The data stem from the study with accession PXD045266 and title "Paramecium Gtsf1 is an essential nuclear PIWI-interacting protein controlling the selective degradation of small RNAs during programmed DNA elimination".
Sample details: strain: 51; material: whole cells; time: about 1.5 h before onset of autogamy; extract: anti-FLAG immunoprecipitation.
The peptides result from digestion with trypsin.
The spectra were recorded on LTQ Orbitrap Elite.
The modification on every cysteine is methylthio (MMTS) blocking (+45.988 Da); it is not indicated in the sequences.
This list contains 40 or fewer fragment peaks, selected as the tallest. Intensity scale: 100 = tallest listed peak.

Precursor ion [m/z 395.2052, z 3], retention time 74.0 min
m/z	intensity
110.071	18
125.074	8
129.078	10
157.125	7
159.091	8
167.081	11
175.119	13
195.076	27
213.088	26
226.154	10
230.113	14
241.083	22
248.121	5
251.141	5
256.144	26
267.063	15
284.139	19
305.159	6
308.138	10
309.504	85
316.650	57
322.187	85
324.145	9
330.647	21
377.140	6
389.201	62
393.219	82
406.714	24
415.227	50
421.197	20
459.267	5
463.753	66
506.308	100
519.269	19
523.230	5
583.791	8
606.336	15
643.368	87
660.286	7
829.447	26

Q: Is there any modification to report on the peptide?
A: No.

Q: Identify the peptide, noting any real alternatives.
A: QEPWHLAFR
Match confidence: near certain
Not ruled out: none in contention

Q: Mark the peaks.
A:
110.07 H immonium
159.09 W immonium
175.12 y1
230.11 a2
241.08 b2-NH3
256.14 internal PW-CO
284.14 internal PW
305.16 y2-NH3
309.50 y7+++
322.19 y2
324.15 internal WH
330.65 b5-H2O++
389.20 precursor-H2O+++
406.71 y6-NH3++
415.23 y6++
421.20 internal PWH
463.75 y7++
506.31 y4
519.27 y8-H2O++
523.23 b4-H2O
643.37 y5
660.29 b5-H2O
829.45 y6